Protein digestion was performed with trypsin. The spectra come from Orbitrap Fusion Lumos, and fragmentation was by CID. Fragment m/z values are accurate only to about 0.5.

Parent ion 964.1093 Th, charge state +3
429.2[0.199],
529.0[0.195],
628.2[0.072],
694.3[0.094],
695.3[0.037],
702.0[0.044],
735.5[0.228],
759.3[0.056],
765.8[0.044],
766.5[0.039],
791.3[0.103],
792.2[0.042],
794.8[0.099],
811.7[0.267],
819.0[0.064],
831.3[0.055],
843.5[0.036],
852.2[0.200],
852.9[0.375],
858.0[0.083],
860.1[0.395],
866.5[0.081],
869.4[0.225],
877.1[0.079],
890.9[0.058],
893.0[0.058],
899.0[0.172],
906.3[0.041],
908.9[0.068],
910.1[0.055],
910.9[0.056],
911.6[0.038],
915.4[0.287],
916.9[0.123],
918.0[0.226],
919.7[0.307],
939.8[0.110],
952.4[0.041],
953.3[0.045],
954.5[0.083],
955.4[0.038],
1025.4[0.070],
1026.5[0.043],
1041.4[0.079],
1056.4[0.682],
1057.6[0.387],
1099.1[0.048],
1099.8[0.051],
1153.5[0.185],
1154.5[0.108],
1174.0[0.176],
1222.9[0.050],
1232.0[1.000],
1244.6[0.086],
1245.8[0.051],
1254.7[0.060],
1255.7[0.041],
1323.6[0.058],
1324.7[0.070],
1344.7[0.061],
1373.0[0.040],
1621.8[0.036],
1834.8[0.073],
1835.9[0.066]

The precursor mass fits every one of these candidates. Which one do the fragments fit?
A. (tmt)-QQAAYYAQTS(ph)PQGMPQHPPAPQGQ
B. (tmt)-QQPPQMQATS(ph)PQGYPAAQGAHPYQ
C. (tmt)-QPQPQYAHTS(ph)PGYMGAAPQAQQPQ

A
How many b and y ions does each candidate match? 19 for A, 6 for B and 3 for C.

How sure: secure, 98%
Fragment assignments:
- 429.2: y4
- 694.3: y7
- 831.3: y8
- 1056.4: y10
- 529.0: y10++
- 1244.6: y12
- 735.5: y14++
- 819.0: y15++
- 869.4: y16++
- 628.2: b4
- 791.3: b5
- 954.5: b6
- 1025.4: b7
- 1153.5: b8
- 1254.7: b9
- 852.2: b13++
- 1834.8: b14
- 918.0: b14++
- 1232.0: b20++
- 919.7: y18-H3PO4++
- 1041.4: y19-H2O++
- 843.5: b13-H2O++
- 908.9: b14-H2O++
- 695.3: y7 isotope
- 792.2: b5 isotope
- 955.4: b6 isotope
- 1026.5: b7 isotope
- 1057.6: y10 isotope
- 1154.5: b8 isotope
- 1255.7: b9 isotope
- 1835.9: b14 isotope